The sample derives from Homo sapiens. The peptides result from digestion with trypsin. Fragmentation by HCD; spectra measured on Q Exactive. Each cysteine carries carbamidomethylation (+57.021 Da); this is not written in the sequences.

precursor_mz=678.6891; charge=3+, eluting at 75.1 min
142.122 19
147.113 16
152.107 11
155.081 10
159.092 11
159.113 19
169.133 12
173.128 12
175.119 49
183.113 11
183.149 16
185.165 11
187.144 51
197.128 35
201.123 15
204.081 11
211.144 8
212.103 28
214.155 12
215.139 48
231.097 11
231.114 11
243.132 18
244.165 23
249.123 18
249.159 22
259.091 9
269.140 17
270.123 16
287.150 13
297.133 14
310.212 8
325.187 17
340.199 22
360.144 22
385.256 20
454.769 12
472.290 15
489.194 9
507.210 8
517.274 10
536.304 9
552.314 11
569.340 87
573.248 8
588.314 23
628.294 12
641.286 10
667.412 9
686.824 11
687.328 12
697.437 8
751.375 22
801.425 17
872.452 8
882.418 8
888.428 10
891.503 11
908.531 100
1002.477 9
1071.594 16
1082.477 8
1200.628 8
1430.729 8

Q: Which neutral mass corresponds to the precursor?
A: Result 2033.045 Da; calc: (m/z − 1.00728) × 3.

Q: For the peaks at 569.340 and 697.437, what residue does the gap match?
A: The gap amounts to 128.097; the matching residue is lysine (K) at residue mass 128.095.

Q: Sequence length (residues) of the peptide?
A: The peptide has 17 residues.

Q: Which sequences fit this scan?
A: {"LTIEFTEEYPNKPPTVR": "99%"}

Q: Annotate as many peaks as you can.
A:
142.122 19 unassigned
147.113 16 unassigned
152.107 11 unassigned
155.081 10 unassigned
159.092 11 unassigned
159.113 19 unassigned
169.133 12 unassigned
173.128 12 internal-TV-CO
175.119 49 y1
183.113 11 internal-TV-H2O
183.149 16 unassigned
185.165 11 unassigned
187.144 51 a2
197.128 35 b2-H2O
201.123 15 internal-TV
204.081 11 unassigned
211.144 8 unassigned
212.103 28 internal-PN
214.155 12 unassigned
215.139 48 b2
231.097 11 internal-TE
231.114 11 internal-FT-H2O
243.132 18 internal-IE
244.165 23 unassigned
249.123 18 internal-FT
249.159 22 unassigned
259.091 9 internal-EE
269.140 17 unassigned
270.123 16 unassigned
287.150 13 unassigned
297.133 14 unassigned
310.212 8 b3-H2O
325.187 17 unassigned
340.199 22 internal-PNK
360.144 22 unassigned
385.256 20 unassigned
454.769 12 y8^2
472.290 15 y4
489.194 9 unassigned
507.210 8 internal-EFTE
517.274 10 unassigned
536.304 9 y9^2
552.314 11 y5-NH3
569.340 87 y5
573.248 8 unassigned
588.314 23 unassigned
628.294 12 unassigned
641.286 10 unassigned
667.412 9 unassigned
686.824 11 unassigned
687.328 12 unassigned
697.437 8 y6
751.375 22 unassigned
801.425 17 unassigned
872.452 8 unassigned
882.418 8 unassigned
888.428 10 unassigned
891.503 11 y8-NH3
908.531 100 y8
1002.477 9 unassigned
1071.594 16 y9
1082.477 8 unassigned
1200.628 8 y10
1430.729 8 y12
Looks chimeric with: QWLCAPLCNHYAINDR (3+, m/z 677.65): 517.274 y4, 588.314 y5, 751.375 y6, 888.428 y7, 1002.477 y8